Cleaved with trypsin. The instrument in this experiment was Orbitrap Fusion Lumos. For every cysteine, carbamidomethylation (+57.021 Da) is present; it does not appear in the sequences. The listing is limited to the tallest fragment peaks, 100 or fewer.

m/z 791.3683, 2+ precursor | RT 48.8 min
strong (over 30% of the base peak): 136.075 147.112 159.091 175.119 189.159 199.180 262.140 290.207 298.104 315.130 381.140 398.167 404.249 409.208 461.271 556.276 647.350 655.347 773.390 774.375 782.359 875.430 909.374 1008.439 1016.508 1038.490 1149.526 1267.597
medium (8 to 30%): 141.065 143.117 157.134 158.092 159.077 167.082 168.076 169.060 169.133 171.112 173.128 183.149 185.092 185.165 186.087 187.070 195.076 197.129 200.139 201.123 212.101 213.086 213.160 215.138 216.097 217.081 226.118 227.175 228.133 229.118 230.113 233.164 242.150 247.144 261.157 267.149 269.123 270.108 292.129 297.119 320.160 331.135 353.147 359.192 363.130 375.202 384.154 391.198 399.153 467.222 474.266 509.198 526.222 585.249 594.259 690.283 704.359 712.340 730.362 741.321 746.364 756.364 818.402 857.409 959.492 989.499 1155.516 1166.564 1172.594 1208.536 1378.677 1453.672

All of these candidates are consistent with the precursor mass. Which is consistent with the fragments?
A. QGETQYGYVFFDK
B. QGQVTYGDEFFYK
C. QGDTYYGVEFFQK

A = QGETQYGYVFFDK. b and y ions matched to peaks: 13 for A, 3 for B and 3 for C.

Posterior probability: 99%
What each peak is: immonium Y = 136.075; y1 = 147.112; a2 = 158.092; int(GE-28) = 159.077; b2-18 = 168.076; b2-17 = 169.060; b2 = 186.087; int(GE) = 187.070; int(TQ-18) = 212.101; int(TQ) = 230.113; int(VF) = 247.144; y2 = 262.140; int(QY) = 292.129; b3-18 = 297.119; b3-17 = 298.104; b3 = 315.130; int(GYV) = 320.160; int(YGY) = 384.154; y3-18 = 391.198; b4-18 = 398.167; b4-17 = 399.153; y3 = 409.208; b5-18 = 526.222; y4 = 556.276; y5 = 655.347; b6-17 = 690.283; parent-18(2+) = 782.359; y6 = 818.402; y7-18 = 857.409; y7 = 875.430; b8-18 = 909.374; b9-18 = 1008.439; y8 = 1038.490; y9-17 = 1149.526; b10-18 = 1155.516; y9 = 1166.564; y10 = 1267.597; y12 = 1453.672